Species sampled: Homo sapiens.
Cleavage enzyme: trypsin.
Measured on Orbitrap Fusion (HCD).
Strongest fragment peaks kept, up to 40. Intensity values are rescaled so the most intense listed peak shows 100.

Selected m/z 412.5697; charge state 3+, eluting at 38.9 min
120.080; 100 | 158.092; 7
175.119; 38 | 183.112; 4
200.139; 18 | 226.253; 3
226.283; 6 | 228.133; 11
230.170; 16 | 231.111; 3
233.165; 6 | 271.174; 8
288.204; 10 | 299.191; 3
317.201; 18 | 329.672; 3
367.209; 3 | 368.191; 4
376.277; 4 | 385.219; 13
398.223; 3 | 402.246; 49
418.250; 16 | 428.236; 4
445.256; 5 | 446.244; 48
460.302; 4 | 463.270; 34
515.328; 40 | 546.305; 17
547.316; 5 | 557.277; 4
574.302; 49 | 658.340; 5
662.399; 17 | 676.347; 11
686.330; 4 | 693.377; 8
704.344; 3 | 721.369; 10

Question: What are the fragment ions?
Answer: imm(F) (120.080) | y1-NH3 (158.092) | y1 (175.119) | internal IN-CO (200.139) | internal IN (228.133) | cleaved tag (230.170) | y2-NH3 (271.174) | y2 (288.204) | b1 (317.201) | y3-NH3 (385.219) | y3 (402.246) | a2 (418.250) | b2-H2O (428.236) | b2 (446.244) | y4 (515.328) | a3 (546.305) | b3-NH3 (557.277) | b3 (574.302) | y5 (662.399) | a4 (693.377) | b4-NH3 (704.344) | b4 (721.369)

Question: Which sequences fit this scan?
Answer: (+229.16)-SEQFINLR (almost certain)